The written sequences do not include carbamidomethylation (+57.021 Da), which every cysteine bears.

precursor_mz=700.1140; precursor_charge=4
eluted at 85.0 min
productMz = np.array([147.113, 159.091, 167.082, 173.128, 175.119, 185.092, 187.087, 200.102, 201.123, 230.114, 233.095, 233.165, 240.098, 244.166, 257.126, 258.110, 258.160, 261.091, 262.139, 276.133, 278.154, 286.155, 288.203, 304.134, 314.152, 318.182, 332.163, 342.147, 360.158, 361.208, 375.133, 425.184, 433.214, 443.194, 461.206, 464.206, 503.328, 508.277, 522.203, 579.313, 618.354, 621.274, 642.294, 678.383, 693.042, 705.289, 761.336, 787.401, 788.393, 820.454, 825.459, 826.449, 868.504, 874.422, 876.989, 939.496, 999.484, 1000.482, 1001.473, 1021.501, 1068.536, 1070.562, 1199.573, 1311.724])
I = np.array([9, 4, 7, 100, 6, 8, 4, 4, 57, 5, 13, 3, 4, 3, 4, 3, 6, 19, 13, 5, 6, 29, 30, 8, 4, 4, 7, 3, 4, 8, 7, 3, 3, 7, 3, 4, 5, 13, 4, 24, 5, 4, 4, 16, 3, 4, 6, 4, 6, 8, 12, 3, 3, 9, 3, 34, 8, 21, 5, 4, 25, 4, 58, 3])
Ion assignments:
m/z 147.113: y1
m/z 503.328: y4
m/z 618.354: y5
m/z 868.504: y7
m/z 1070.562: y9
m/z 1311.724: y11
m/z 820.454: y14^2
m/z 876.989: y15^2
m/z 261.091: b2
m/z 360.158: b3
m/z 461.206: b4
m/z 342.147: b3-H2O
m/z 443.194: b4-H2O
m/z 642.294: b6-H2O
m/z 233.095: a2
m/z 332.163: a3
m/z 433.214: a4
Top candidate: EMVTQAQQEITVQQLMAHLDSIRK - fairly confident
Chemical formula: C118H201N35O39S2 | Theoretical neutral mass: 2796.4262 Da | Matched intensity: 15% | Protein match: Coiled-coil domain containing 90B (CCDC90B, A0AAA9TGQ0) | Location: 198-221 | Organism: Bos taurus | Residues whose order the peaks leave open: E1-M2, Q5-E9, T11-Q13, Q14-L15, M16-A17, H18-L19, S21-R23
Apparently also in the isolation window: TVMENFVAFVDK, 2+, precursor 700.35. Ions: b2 201.123, y2 262.139, y3 361.208, y4 508.277, y5 579.313, y6 678.383, y8 939.496, y9 1068.536, y10 1199.573

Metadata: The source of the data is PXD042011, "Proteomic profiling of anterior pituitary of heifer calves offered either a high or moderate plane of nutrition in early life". The analysed material came from Bos taurus. Conditions of this sample: material: anterior pituitary; time: 21 weeks of age. Enzyme used for proteolysis: trypsin. How were the spectra acquired? On Q Exactive HF, using HCD.